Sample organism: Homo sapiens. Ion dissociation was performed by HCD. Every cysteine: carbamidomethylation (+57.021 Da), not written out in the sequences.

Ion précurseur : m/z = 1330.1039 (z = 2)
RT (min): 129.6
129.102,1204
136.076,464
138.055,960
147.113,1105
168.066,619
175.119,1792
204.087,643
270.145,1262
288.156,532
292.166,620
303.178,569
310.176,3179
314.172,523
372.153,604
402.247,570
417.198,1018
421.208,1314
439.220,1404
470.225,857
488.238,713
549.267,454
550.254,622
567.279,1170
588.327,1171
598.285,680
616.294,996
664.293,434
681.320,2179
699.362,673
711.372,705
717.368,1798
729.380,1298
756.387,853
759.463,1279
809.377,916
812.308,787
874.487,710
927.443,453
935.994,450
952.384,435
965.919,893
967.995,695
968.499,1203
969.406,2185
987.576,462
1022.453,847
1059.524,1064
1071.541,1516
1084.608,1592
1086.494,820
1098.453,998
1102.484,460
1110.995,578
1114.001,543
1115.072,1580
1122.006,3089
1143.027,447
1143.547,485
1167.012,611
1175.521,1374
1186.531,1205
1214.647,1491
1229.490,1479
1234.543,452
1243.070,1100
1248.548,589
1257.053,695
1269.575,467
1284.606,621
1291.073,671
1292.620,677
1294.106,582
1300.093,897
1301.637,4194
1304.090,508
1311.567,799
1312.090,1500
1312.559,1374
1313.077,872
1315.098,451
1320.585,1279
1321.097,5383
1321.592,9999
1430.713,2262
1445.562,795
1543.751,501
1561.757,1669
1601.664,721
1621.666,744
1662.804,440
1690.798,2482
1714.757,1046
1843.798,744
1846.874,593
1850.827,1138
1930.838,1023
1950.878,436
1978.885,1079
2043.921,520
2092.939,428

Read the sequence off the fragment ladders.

The precursor sits at m/z 1330.1039 with charge 2+, so the neutral mass is 2658.193 Da.

From a start of water plus a proton (19.018), the y ions read from the C-terminal end:
y1 147.113: +128.095 = K
y2 310.176: +163.063 = Y
y3 439.220: +129.044 = E
y4 567.279: +128.059 = Q
y5 681.320: +114.041 = N
y6 809.377: +128.057 = Q
y7 969.406: +160.029 = C(+57.02)
y8 1098.453: +129.047 = E
y9 1229.490: +131.037 = M
y11 1445.562: +216.072 = perhaps D + T, or E + S (order unknown)
y12 1601.664: +156.102 = R
y13 1714.757: +113.093 = L/I
y14 1843.798: +129.041 = E
y15 1930.838: +87.040 = S
y16 2043.921: +113.083 = L/I
Last y ion to whole peptide (MH+): 615.28 = a stretch of undetermined residues

b series (read from the N-terminus; start 1.007, a proton):
b? 288.156: +287.149 = perhaps M + R (order unknown)
b? 417.198: +129.042 = E
b? 488.238: +71.040 = A
b? 616.294: +128.056 = Q
b? 729.380: +113.086 = L/I
b? 1214.647: +485.267 = a stretch of undetermined residues
b? 1430.713: +216.066 = perhaps D + T, or E + S (order unknown)
b? 1561.757: +131.044 = M
b? 1690.798: +129.041 = E
b? 1850.827: +160.029 = C(+57.02)
b? 1978.885: +128.058 = Q
b? 2092.939: +114.054 = N

Partial sequence: (287.149 Da)EAQLSELR(216.066 Da)MECQNQEYK. Any L could be I.

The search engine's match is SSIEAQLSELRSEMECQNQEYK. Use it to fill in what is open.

The gap of 287.149 is SSI, calculated 287.148.
The gap of 216.066 is SE, calculated 216.075.
Total: 2658.190 Da calculated, 2658.193 Da from the precursor.

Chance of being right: 99%
Assigned peaks:
  147.11 y1 +K
  310.18 y2 +Y
  439.22 y3 +E
  567.28 y4 +Q
  681.32 y5 +N
  809.38 y6 +Q
  969.41 y7 +C
  1098.45 y8 +E
  1229.49 y9 +M
  1445.56 y11 +SE
  1601.66 y12 +R
  1714.76 y13 +L
  1843.80 y14 +E
  1930.84 y15 +S
  965.92 y15(2+)
  2043.92 y16 +L
  1022.45 y16(2+)
  1086.49 y17(2+) +Q
  1122.01 y18(2+) +A
  1186.53 y19(2+) +E
  1243.07 y20(2+) +I
  288.16 b3 +SSI
  417.20 b4 +E
  488.24 b5 +A
  616.29 b6 +Q
  729.38 b7 +L
  1214.65 b11
  1430.71 b13 +SE
  1561.76 b14 +M
  1690.80 b15 +E
  1850.83 b16 +C
  1978.89 b17 +Q
  2092.94 b18 +N
  1111.00 b19(2+) +Q
  1175.52 b20(2+) +E
  1257.05 b21(2+) +Y
  129.10 y1-H2O
  292.17 y2-H2O
  421.21 y3-H2O
  549.27 y4-H2O
  550.25 y4-NH3
  664.29 y5-NH3
  952.38 y7-NH3
  270.15 b3-H2O
  470.23 b5-H2O
  598.29 b6-H2O
  711.37 b7-H2O
  927.44 b9-H2O
  1543.75 b14-H2O
  1102.48 b19-NH3(2+)
  1167.01 b20-NH3(2+)
  1248.55 b21-NH3(2+)
  1662.80 a15
  1321.10 prec-H2O(2+)
  1321.59 prec-NH3(2+)
  314.17 int(IEA)
  372.15 int(NQE)
  136.08 imm(Y)